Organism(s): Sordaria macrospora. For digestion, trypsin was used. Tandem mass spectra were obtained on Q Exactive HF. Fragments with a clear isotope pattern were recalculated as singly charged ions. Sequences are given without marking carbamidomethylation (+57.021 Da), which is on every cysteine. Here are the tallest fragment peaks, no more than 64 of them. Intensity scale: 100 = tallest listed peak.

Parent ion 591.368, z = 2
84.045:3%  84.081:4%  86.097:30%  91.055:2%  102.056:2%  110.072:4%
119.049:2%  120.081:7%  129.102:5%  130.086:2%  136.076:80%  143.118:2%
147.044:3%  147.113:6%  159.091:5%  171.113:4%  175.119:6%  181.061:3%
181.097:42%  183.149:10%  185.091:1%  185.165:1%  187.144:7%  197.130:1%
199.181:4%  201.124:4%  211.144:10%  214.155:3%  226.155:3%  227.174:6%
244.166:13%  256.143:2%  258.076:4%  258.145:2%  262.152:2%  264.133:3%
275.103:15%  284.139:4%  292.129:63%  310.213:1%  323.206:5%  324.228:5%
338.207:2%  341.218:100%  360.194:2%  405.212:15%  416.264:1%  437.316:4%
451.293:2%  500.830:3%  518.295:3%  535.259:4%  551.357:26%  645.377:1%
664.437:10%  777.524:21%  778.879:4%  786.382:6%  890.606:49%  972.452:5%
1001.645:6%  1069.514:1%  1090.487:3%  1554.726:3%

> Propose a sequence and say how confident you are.
1) YQILLPLPPK (confidence 99%)

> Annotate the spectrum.
imm. Q-NH3 84.045 | imm. K-NH3 84.081 | imm. L/I 86.097 | y1-H2O 129.102 | y1-NH3 130.086 | imm. Y 136.076 | y1 147.113 | internal-LP-CO 183.149 | internal-IL-CO 199.181 | internal-LP 211.144 | y2-H2O 226.155 | internal-IL 227.174 | y2 244.166 | a2 264.133 | b2-NH3 275.103 | b2 292.129 | y3-H2O 323.206 | internal-LLP 324.228 | y3 341.218 | b3 405.212 | b4 518.295 | y5 551.357 | y6 664.437 | y7 777.524 | y8 890.606 | y9-NH3 1001.645

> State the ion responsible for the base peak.
m/z 341.218: y3, the last 3 residues (PPK), charge 1+.

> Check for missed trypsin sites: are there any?
None were missed.

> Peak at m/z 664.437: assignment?
Peak at m/z 664.437, assigned y6: the last 6 residues (LPLPPK), charge 1+.